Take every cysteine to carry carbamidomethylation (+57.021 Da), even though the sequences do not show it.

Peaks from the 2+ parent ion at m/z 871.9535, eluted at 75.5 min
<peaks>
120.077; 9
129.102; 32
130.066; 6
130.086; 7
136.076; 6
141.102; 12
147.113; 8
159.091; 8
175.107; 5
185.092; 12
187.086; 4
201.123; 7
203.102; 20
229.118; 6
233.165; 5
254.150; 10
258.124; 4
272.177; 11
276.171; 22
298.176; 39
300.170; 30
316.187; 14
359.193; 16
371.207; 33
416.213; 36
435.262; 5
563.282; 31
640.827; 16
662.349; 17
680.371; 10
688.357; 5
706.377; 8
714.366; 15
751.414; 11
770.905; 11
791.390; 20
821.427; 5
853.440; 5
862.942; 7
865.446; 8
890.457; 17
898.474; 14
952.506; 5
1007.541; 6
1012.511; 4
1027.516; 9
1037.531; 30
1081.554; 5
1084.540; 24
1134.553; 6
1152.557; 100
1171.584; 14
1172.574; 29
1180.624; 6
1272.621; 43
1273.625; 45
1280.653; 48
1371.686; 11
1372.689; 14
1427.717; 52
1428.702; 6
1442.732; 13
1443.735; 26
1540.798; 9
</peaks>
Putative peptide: TTIFKDFVEVFGPDK, probability 99%
Calculated monoisotopic mass: 1741.8927 Da | Precursor error: -0.1 ppm | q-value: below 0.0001 | From protein: Alpha-1,4 glucan phosphorylase (SMACR_09126, A0A8S8ZGG3) | Taxon: Sordaria macrospora | Measured neutral mass: 1741.892 Da | Stretches of unproven order: P13-D14
Fragment annotation:
mz,ion
129.102,y1-H2O
130.086,y1-NH3
147.113,y1
175.107,a2
185.092,b2-H2O
201.123,internal VE-CO
203.102,b2
229.118,internal VE
276.171,internal FK
298.176,b3-H2O
316.187,b3
359.193,y3
416.213,y4
563.282,y5
640.827,y11++
662.349,y6
688.357,b6-H2O
706.377,b6
714.366,y12++
770.905,y13++
791.390,y7
821.427,y14++
853.440,b7
862.942,parent-H2O++
890.457,y8
952.506,b8
1037.531,y9
1081.554,b9
1134.553,y10-H2O
1152.557,y10
1180.624,b10
1280.653,y11
1427.717,y12
1540.798,y13
Probable second peptide in the scan: LWAVTSGEFAGTTFVR (2+, m/z 871.45): b2 300.170, b3 371.207, y6 680.371, y8 898.474, y9 1027.516, y10 1084.540, y12 1272.621, y13 1371.686, y14 1442.732

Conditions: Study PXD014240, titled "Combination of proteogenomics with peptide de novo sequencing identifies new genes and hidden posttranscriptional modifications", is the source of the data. The material is from Sordaria macrospora. Sample details: strain: R19027 (wild type); genotype: wild type; genome: PRJNA391581; material: mycelium; time: 7 days; medium: BMM liquid medium; method: trypsin digestion, pH 8. Digestion of the proteins employed trypsin.